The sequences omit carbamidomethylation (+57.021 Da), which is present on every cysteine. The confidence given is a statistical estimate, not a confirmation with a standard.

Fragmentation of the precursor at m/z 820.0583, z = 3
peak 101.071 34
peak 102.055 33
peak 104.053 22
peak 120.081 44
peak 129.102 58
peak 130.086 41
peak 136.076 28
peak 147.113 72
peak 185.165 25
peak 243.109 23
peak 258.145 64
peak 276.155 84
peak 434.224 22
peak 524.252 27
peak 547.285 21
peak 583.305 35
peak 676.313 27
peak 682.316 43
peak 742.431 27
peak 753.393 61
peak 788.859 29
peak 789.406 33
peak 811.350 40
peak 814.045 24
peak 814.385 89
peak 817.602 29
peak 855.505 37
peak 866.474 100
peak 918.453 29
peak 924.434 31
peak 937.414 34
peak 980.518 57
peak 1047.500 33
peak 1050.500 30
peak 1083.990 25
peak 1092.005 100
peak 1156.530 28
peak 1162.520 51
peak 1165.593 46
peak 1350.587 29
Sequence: (pyro)-QVTVRDAINQGMDEELERDEK - 0.99
Mods: cyclisation to pyroglutamate on the N-terminus
Explained intensity: 74%
Observed mass: 2457.153 Da
Order not shown by the fragments: Q1-A7, L16-E17, R18-D19
Annotation: 101.071 -> immonium Q; 102.055 -> immonium E; 104.053 -> immonium M; 129.102 -> y1-H2O; 130.086 -> y1-NH3; 147.113 -> y1; 243.109 -> int(NQ); 258.145 -> y2-H2O; 276.155 -> y2; 524.252 -> y8++; 547.285 -> y4; 583.305 -> b11++; 753.393 -> b7; 789.406 -> y6; 814.045 -> parent-H2O+++; 814.385 -> parent-NH3+++; 866.474 -> b8; 918.453 -> y7; 937.414 -> y16-H2O++; 980.518 -> b9; 1047.500 -> y8; 1092.005 -> b19++; 1156.530 -> b20++; 1162.520 -> y9; 1165.593 -> b11; 1350.587 -> y11

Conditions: Sample organism: Homo sapiens. MS2 fragmentation method: HCD.